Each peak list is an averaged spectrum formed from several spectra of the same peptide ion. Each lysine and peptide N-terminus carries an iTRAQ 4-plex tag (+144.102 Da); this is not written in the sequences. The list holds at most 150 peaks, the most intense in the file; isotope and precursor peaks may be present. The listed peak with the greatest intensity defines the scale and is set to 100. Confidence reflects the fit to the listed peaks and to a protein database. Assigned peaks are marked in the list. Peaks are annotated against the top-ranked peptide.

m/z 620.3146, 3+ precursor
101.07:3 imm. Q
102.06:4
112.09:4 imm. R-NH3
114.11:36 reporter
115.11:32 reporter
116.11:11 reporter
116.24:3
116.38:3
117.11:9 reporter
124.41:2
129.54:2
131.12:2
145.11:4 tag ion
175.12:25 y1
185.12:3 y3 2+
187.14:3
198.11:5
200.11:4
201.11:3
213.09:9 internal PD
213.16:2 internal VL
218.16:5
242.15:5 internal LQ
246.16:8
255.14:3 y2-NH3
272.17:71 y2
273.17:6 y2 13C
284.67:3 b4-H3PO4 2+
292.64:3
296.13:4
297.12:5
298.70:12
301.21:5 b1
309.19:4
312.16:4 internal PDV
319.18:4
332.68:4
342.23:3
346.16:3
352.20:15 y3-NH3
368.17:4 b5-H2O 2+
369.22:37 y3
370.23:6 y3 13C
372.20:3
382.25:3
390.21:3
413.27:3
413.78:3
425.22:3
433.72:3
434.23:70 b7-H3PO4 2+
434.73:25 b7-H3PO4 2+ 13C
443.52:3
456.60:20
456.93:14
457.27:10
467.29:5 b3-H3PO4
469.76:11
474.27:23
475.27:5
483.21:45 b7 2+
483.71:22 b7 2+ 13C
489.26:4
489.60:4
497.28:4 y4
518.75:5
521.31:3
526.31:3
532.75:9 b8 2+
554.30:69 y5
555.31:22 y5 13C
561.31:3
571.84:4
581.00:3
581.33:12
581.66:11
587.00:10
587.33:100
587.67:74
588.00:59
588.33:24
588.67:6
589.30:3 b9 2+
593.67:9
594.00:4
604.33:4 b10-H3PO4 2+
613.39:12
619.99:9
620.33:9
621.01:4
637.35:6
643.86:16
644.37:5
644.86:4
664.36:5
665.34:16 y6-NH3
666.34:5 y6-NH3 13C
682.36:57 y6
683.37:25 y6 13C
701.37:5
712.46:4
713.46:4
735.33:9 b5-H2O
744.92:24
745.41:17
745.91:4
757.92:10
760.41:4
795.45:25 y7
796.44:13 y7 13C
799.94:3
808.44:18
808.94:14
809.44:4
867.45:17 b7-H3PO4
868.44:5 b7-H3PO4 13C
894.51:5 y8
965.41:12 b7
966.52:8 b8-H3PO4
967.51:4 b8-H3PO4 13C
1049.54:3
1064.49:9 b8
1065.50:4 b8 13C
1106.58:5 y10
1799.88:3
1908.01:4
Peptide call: RPS(ph)TSPDVLQGQPPR 0.60; or RPSTS(ph)PDVLQGQPPR 0.20; or RPST(ph)SPDVLQGQPPR 0.20
Protein: Ubiquitin-conjugating enzyme E2 J1 (Ube2j1, Q9JJZ4) | Protein positions: 264-278 | Organism: Mus musculus

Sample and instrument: Source organism: Mus musculus. The fragments were produced by HCD.